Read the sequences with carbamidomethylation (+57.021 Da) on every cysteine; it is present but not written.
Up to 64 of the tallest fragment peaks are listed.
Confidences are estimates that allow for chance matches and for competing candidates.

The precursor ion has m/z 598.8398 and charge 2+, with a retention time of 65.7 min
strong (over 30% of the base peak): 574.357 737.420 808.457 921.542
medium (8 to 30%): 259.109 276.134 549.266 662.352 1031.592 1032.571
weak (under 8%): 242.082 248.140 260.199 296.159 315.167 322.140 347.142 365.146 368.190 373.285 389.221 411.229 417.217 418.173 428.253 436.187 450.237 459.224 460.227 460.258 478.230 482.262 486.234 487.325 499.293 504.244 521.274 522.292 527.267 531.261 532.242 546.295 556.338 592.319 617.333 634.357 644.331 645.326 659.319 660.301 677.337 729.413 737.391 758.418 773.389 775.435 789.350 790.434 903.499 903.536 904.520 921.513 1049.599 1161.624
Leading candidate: FQLAYSNLLK, 99%
PTMs: none | Explained intensity: 65% | Bond coverage: 8 of 9 | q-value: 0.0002 | Observed mass: 1195.665 Da | Residues whose order the peaks leave open: L9-K10
What each peak is: a2 = 248.140; b2-NH3 = 259.109; y2 = 260.199; b2 = 276.134; int(SNL) = 315.167; int(AYS) = 322.140; int(YSN) = 365.146; y3 = 373.285; b3 = 389.221; int(SNLL) = 428.253; b4 = 460.258; int(YSNL) = 478.230; y4 = 487.325; y5-H2O = 556.338; y5 = 574.357; y6 = 737.420; y7 = 808.457; y8-H2O = 903.536; y8-NH3 = 904.520; y8 = 921.542; y9-H2O = 1031.592; y9 = 1049.599

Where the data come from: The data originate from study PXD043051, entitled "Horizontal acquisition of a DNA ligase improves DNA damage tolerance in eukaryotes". Sample from Adineta vaga. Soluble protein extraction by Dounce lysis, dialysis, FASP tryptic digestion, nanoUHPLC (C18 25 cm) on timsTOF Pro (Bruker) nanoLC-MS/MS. Sample conditions: material: whole animal soluble protein extract. The protein sample was treated with trypsin for digestion. The mass spectrometer was timsTOF Pro.